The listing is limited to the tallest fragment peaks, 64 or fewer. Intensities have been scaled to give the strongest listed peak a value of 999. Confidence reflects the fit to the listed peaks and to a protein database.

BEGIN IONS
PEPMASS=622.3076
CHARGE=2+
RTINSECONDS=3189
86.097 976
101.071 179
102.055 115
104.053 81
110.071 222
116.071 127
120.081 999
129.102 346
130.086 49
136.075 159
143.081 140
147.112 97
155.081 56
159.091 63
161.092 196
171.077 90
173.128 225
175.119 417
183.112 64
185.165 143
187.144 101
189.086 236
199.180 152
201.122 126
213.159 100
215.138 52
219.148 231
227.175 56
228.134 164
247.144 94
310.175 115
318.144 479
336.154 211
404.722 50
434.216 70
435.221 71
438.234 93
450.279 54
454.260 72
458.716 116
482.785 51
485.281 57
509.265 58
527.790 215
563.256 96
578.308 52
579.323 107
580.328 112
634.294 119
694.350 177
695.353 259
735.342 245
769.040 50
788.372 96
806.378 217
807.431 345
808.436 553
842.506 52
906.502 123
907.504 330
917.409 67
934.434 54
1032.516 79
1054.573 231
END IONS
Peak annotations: 101.071 is imm(Q) | 102.055 is imm(E) | 104.053 is imm(M) | 175.119 is y1 | 183.112 is a2 | 310.175 is b3 | 434.216 is y3 | 438.234 is b4 | 458.716 is y8-H2O²⁺ | 509.265 is b5 | 563.256 is y4 | 634.294 is y5 | 735.342 is y6 | 788.372 is y7-H2O | 806.378 is y7 | 917.409 is y8-NH3 | 934.434 is y8
Assignment: [Gln->pyro-Glu]-QVVQATAEQMR, probability 0.99
PTMs: cyclisation to pyroglutamate on the N-terminus
Chemical formula: C51H86N16O18S
Calculated monoisotopic mass: 1242.6027 Da
Share of listed intensity explained: 20%
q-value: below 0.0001
Protein's organism: Homo sapiens
Observed mass: 1242.601 Da
Residues the ladder does not order: Q1-V3, Q9-M10
Further peaks fit a co-eluting peptide: STFVLDEFKR, charge 2, m/z 621.33; its peaks: 189.086 is b2 | 336.154 is b3 | 435.221 is b4 | 450.279 is y3 | 579.323 is y4 | 694.350 is y5 | 807.431 is y6 | 906.502 is y7

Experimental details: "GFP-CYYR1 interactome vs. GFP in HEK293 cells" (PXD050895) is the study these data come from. The sample material stems from Homo sapiens. The sample: strain: HEK293; material: cell lysate; extract: GFP-Trap affinity pull-down. Proteins were cut into peptides with trypsin. Instrument = Q Exactive HF-X; fragmentation = HCD.